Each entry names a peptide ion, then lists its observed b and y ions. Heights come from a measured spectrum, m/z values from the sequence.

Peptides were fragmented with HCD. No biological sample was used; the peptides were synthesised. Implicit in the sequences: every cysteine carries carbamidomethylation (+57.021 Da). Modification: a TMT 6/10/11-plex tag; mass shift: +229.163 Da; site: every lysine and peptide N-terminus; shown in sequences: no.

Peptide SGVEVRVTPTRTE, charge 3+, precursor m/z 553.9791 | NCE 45
148.0604 24 y1
249.1081 19 y2
302.1585 7 y5(2+)
317.2022 12 b1
374.2237 43 b2
405.2092 6 y3
429.2558 27 b6(2+)
473.2921 72 b3
478.7899 7 b7(2+)
480.2671 3 y8(2+)
506.2569 8 y4
529.3138 27 b8(2+)
529.8013 53 y9(2+)
594.3226 1 y10(2+)
602.3347 100 b4
603.3097 57 y5
628.3640 12 b10(2+)
672.3675 4 y12(2+)
701.4031 12 b5
704.3574 22 y6
803.4258 20 y7

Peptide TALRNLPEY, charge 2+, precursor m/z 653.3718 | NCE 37
182.0812 19 y1
311.1237 8 y2
331.2179 34 b1
336.2237 60 b4(2+)
393.2452 90 b5(2+)
402.2550 53 b2
408.1765 100 y3
449.7872 37 b6(2+)
498.3136 27 b7(2+)
515.3391 49 b3
521.2606 7 y4
562.8349 74 b8(2+)
671.4402 10 b4
785.4831 11 b5
791.4046 5 y6
898.5671 11 b6
904.4887 8 y7
975.5258 22 y8
1124.6625 1 b8

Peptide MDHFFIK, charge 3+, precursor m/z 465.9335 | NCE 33
307.1519 100 b3(2+)
361.2107 3 b1
376.2757 59 y1
380.6861 35 b4(2+)
454.2203 6 b5(2+)
476.2376 39 b2
489.3598 49 y2
613.2966 44 b3
636.4282 33 y3
760.3650 3 b4
783.4966 5 y4

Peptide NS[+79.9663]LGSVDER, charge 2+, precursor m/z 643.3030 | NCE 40
175.1190 31 y1
304.1616 100 y2
344.2131 15 b1
419.1885 2 y3
511.2115 1 b2
518.2569 1 y4
605.2889 1 y5
662.3104 6 y6
681.3170 1 b4
775.3945 8 y7
982.4444 3 b7

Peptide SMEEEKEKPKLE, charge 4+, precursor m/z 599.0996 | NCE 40
148.0604 3 y1
261.1445 1 y2
317.2022 23 b1
448.2427 17 b2
520.3427 13 y7(3+)
536.8602 25 y5(2+)
560.3145 17 b8(3+)
563.3569 14 y8(3+)
577.2853 28 b3
592.6654 1 b9(3+)
596.8178 10 b6(2+)
601.3815 8 y6(2+)
606.3711 16 y9(3+)
618.4024 10 y3
649.3853 6 y10(3+)
661.3391 26 b7(2+)
693.0654 10 y11(3+)
706.3279 28 b4
715.4551 100 y4
780.0104 3 y7(2+)
835.3705 21 b5
839.9681 5 b8(2+)
844.5317 3 y8(2+)
888.4944 3 b9(2+)
909.0530 3 y9(2+)
973.5743 3 y10(2+)
1072.7130 5 y5
1201.7556 3 y6
1321.6710 4 b7

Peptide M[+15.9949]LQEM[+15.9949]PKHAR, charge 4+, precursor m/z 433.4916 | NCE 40
175.1190 24 y1
192.1111 6 y3(2+)
246.1561 8 y2
279.8467 5 y5(3+)
370.7401 8 y4(2+)
377.2056 45 b1
383.2150 13 y3
419.2664 100 y5(2+)
490.2897 21 b2
492.7841 7 y6(2+)
557.3055 5 y7(2+)
618.3483 7 b3
747.3909 6 b4